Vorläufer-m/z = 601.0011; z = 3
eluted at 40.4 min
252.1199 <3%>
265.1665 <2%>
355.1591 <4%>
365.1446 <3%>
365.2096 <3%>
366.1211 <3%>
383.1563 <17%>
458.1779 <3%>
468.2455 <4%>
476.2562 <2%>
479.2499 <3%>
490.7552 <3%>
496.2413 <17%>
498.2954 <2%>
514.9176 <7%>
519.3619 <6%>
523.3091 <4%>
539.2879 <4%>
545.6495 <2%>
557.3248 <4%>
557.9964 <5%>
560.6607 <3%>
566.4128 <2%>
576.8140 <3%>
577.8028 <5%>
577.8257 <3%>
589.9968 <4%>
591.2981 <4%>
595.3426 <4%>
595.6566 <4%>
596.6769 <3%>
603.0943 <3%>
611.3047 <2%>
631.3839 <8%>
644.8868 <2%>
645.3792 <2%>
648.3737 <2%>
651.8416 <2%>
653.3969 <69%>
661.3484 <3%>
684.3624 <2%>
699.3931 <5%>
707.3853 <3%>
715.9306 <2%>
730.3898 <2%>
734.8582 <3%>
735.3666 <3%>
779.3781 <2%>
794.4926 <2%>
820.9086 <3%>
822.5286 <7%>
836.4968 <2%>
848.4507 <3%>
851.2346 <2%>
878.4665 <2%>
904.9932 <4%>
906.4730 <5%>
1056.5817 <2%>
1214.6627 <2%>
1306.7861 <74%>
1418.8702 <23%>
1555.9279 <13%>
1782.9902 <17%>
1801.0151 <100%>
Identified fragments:
- 822.5286: y7
- 653.3969: y11(2+)
- 1418.8702: y12
- 1555.9279: y13
- 383.1563: b3
- 496.2413: b4
- 644.8868: y11-NH3(2+)
- 365.1446: b3-H2O
- 355.1591: a3
- 468.2455: a4
- 595.3426: prec-NH3(3+)
- 1801.0151: prec
Leading candidate: MNHIPTERPPLNLLR (confidence 0.90)
Mass error: -0.8 ppm; Explained intensity: 51%; Cleavages seen: 4 of 14; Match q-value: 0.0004

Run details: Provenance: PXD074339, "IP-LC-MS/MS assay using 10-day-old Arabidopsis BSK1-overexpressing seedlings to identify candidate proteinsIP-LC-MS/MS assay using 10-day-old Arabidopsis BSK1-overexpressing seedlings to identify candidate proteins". Origin (species): Arabidopsis thaliana. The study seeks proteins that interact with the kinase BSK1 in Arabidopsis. Recorded for this sample: material: seedlings; time: 10 days; extract: anti-GFP immunoprecipitation. The proteins underwent trypsin digestion. The instrument in this experiment was timsTOF Pro; ions were fragmented by CID.